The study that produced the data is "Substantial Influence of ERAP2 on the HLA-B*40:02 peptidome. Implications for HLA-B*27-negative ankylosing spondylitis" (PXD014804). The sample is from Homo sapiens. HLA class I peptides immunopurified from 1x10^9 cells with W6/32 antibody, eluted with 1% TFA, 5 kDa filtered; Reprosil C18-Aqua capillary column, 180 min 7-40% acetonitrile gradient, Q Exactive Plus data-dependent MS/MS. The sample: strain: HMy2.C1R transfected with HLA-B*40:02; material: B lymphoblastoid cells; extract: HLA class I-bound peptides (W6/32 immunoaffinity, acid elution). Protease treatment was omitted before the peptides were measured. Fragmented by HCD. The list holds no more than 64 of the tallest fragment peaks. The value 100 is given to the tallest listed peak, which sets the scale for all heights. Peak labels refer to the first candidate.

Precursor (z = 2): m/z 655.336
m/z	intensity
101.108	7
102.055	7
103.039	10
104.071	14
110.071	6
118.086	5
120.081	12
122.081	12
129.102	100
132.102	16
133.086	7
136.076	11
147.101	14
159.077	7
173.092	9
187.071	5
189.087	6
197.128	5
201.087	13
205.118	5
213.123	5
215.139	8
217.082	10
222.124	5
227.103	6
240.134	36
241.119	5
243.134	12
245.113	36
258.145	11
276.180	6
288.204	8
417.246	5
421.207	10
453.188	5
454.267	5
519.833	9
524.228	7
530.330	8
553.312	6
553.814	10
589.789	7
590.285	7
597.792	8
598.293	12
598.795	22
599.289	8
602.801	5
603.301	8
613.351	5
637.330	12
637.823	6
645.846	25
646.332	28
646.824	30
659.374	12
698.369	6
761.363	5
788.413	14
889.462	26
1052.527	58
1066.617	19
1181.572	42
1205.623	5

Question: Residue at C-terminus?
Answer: L/I = leucine or isoleucine.

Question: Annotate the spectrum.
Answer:
mz,ion
132.102,y(1)+ +L
288.204,y(2)+ +R
417.246,y(3)+ +E
530.330,y(4)+ +I
659.374,y(5)+ +E
788.413,y(6)+ +E
889.462,y(7)+ +T
1052.527,y(8)+ +Y
1181.572,y(9)+ +E
258.145,b(2)+ +KE
421.207,b(3)+ +Y
589.789,b(9)++
240.134,b(2)-H2O+
241.119,b(2)-NH3+
101.108,a(1)+
646.332,precursor-H2O++
646.824,precursor-NH3++
102.055,imm E
136.076,imm Y
590.285,b(9)++ 13C

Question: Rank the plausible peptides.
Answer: KEYTEEIERL, near certain

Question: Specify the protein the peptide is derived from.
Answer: Kinesin-like protein KIF11 (KIF11, P52732), residues 376 to 385.